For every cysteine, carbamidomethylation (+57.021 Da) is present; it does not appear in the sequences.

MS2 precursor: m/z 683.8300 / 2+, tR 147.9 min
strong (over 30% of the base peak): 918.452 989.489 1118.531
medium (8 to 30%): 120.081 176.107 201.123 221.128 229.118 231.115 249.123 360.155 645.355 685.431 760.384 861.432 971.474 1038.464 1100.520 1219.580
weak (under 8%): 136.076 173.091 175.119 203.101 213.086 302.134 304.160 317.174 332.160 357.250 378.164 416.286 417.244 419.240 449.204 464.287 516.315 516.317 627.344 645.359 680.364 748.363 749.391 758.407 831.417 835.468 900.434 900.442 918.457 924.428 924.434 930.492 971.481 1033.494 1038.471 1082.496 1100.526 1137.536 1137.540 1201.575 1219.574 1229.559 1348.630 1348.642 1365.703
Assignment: FTEAGTDEVLER
How sure: 99%
Close rivals: n/a
PTMs: none | Elemental formula: C58H91N15O23 | Precursor error: +3.1 ppm | Backbone bonds with an ion: 11 of 11 | Observed mass: 1365.645 Da
Peak labels: 120.081 = Imm-F | 175.119 = y1 | 201.123 = internal-EV-CO | 221.128 = a2 | 229.118 = internal-EV | 231.115 = b2-H2O | 249.123 = b2 | 302.134 = internal-TEA | 304.160 = y2 | 360.155 = b3-H2O | 378.164 = b3 | 417.244 = y3 | 449.204 = b4 | 516.315 = y4 | 627.344 = y5-H2O | 645.355 = y5 | 760.384 = y6 | 861.432 = y7 | 900.442 = y8-H2O | 918.452 = y8 | 971.481 = y9-H2O | 989.489 = y9 | 1100.520 = y10-H2O | 1118.531 = y10 | 1201.575 = y11-H2O | 1219.580 = y11

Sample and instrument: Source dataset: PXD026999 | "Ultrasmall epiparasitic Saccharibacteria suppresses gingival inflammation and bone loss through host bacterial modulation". Taxonomy: Schaalia odontolytica. Digestion of the proteins employed trypsin. MS instrument: Orbitrap Fusion.